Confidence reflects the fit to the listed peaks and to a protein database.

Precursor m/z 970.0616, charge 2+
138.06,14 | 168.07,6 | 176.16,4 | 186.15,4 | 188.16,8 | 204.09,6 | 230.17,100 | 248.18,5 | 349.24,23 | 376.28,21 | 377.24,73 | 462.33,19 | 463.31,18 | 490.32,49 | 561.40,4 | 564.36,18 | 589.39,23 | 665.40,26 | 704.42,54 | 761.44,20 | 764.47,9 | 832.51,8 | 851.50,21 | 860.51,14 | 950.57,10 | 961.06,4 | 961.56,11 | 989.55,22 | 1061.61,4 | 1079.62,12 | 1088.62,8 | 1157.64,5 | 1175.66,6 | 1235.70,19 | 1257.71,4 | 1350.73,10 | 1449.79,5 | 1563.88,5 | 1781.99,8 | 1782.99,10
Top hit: [TMT6plex]-FIVDGVEVSVTTSK[TMT6plex]
Conf.: 99%
Calculated monoisotopic mass: 1938.1079 Da; Precursor mass error: +0.4 ppm; Intensity explained: 89%; Species: Homo sapiens; Neutral mass: 1938.109 Da
Peak annotations: y1 = 376.28, y2 = 463.31, y3 = 564.36, y4 = 665.40, y5 = 764.47, y6 = 851.50, y7 = 950.57, y8 = 1079.62, y10 = 1235.70, y11 = 1350.73, y12 = 1449.79, b1 = 377.24, b2 = 490.32, b3 = 589.39, b4 = 704.42, b5 = 761.44, b6 = 860.51, b7 = 989.55, b8 = 1088.62, b9 = 1175.66, y8-H2O = 1061.61, b9-H2O = 1157.64, a1 = 349.24, a2 = 462.33, a3 = 561.40, a6 = 832.51, a7 = 961.56, precursor-H2O^2+ = 961.06, intact tag = 230.17

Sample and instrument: The sample originates from Homo sapiens. The sample: material: lung tissue; clinical group: never-smoker lung adenocarcinoma without EGFR or ALK alteration; extract: tryptic peptides, high-pH reversed-phase fraction, global proteome; fraction: 6. Proteolysis: trypsin. Note that the data were acquired on Q Exactive with HCD fragmentation.